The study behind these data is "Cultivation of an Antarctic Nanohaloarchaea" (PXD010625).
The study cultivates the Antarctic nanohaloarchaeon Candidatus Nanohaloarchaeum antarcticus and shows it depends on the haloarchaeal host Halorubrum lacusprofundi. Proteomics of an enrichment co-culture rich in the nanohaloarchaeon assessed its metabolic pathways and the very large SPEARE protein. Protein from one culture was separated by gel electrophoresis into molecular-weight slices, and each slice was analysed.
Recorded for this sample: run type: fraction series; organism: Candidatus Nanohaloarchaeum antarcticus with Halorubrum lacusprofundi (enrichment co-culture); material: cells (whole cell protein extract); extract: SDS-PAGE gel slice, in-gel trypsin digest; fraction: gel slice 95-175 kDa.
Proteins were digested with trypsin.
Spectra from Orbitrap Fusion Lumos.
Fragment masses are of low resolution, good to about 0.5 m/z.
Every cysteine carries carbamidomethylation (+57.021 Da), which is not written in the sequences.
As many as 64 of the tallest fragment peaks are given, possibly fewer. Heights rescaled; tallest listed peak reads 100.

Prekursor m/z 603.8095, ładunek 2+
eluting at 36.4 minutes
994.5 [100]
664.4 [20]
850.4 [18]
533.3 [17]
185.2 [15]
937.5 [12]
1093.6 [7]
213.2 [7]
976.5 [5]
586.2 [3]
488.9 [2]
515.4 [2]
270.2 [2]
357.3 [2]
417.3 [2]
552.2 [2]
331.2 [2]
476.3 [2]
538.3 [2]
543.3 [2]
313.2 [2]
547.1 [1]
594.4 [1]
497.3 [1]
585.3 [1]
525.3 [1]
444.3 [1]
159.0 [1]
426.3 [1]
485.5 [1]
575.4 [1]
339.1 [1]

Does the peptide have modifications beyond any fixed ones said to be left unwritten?
The answer is no.

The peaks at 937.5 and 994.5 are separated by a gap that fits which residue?
The gap amounts to 57.0; the matching residue is glycine (G) at residue mass 57.0.

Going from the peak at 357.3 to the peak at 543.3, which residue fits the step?
The separation is 186.0, consistent with tryptophan (W) at residue mass 186.1.

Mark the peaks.
476.3 = y4 | 533.3 = y5 +G | 664.4 = y6 +M | 850.4 = y7 +W | 937.5 = y8 +S | 994.5 = y9 +G | 1093.6 = y10 +V | 213.2 = b2 +LV | 357.3 = b4 +GS | 543.3 = b5 +W | 976.5 = y9-18 | 488.9 = y9-18^2 | 525.3 = b5-18 | 185.2 = a2

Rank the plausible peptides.
1. LVGSWMGGMLR: near certain

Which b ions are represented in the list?
b2, b4 and b5.